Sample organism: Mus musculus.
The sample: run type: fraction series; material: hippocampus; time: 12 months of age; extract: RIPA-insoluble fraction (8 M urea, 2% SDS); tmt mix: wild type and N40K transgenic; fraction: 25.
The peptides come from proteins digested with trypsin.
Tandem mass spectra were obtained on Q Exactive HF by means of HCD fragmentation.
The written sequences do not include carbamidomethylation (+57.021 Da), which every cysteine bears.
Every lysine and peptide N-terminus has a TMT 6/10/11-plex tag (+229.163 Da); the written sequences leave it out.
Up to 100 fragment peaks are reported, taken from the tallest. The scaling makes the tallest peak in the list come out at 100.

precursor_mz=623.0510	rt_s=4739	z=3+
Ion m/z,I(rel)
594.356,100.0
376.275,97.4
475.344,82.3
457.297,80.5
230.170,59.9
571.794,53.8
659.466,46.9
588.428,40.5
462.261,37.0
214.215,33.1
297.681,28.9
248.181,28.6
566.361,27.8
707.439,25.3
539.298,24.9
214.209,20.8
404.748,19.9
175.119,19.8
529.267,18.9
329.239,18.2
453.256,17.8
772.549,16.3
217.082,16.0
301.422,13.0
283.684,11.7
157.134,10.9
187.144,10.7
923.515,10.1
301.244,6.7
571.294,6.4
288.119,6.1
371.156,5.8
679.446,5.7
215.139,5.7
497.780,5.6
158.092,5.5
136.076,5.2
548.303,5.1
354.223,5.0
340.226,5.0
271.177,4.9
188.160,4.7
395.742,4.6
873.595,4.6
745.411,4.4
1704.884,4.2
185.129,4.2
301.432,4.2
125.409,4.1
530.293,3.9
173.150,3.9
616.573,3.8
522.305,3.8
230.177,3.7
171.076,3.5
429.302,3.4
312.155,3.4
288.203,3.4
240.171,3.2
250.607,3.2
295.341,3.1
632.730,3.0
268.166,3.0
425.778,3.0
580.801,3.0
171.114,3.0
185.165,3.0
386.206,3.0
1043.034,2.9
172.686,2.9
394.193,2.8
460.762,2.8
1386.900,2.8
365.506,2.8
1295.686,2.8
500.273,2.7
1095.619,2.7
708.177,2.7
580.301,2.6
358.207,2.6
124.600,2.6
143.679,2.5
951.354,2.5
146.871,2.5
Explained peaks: 376.275 y1 +K, 475.344 y2 +V, 588.428 y3 +I, 659.466 y4 +A, 772.549 y5 +L, 873.595 y6 +T, 329.239 b1 +V, 457.297 b2 +Q, 594.356 b3 +H, 297.681 b3 2+, 707.439 b4 +I, 354.223 b4 2+, 404.748 b5 2+ +T, 923.515 b6 +D, 462.261 b6 2+, 497.780 b7 2+ +A, 548.303 b8 2+ +T, 395.742 b5-H2O 2+, 453.256 b6-H2O 2+, 539.298 b8-H2O 2+, 301.244 a1, 429.302 a2, 566.361 a3, 679.446 a4, 157.134 internal LA-CO, 185.129 internal LA, 187.144 internal IT-CO, 215.139 internal IT, 217.082 internal TD, 288.119 internal TDA, 230.170 intact tag
Peptide call: VQHITDATLAIVK, 99%
PTMs: only the fixed ones | Chemical formula: C79[13C]8H149N19[15N]2O23 | Error: -1.7 ppm | Explained intensity: 70% | Source protein: Acylglycerol kinase, mitochondrial (Agk, Q9ESW4) | Taxon: Mus musculus | Measured neutral mass: 1866.131 Da | Stretches of unproven order: none